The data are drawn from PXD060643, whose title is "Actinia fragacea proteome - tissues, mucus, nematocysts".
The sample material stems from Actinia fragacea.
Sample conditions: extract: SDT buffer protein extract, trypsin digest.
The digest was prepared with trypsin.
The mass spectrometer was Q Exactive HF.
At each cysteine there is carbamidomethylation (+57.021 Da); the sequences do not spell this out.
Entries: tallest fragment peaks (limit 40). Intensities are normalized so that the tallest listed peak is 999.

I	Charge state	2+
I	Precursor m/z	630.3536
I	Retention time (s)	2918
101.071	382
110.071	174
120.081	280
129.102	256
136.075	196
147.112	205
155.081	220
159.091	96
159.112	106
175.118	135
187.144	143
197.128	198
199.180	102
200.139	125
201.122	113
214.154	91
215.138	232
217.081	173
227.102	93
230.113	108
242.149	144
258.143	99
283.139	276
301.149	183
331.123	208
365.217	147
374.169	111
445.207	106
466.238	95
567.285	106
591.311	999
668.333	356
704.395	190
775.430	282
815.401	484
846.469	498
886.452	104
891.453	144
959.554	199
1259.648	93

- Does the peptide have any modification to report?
  Modifications to report: none.

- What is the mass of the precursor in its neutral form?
  By the relation M = (m/z − 1.00728) × 2, M is 1258.693 Da.

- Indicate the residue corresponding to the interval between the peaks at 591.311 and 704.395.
  Gap 113.084: leucine or isoleucine (L/I), residue mass 113.084.

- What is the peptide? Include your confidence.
  ATQLAAIPEFAK (0.99)

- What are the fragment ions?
  147.11 -> y1, 365.22 -> y3, 591.31 -> y5, 704.40 -> y6, 775.43 -> y7, 846.47 -> y8, 959.55 -> y9, 301.15 -> b3, 129.10 -> y1-H2O, 200.14 -> y2-H2O, 201.12 -> y2-NH3, 155.08 -> b2-H2O, 283.14 -> b3-H2O, 214.15 -> int. QL-CO, 227.10 -> int. PE, 230.11 -> int. TQ, 242.15 -> int. QL, 374.17 -> int. PEF, 445.21 -> int. PEFA, 101.07 -> immonium Q, 120.08 -> immonium F

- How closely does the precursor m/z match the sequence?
  m/z (calc) = 630.3533; error = +0.4 ppm.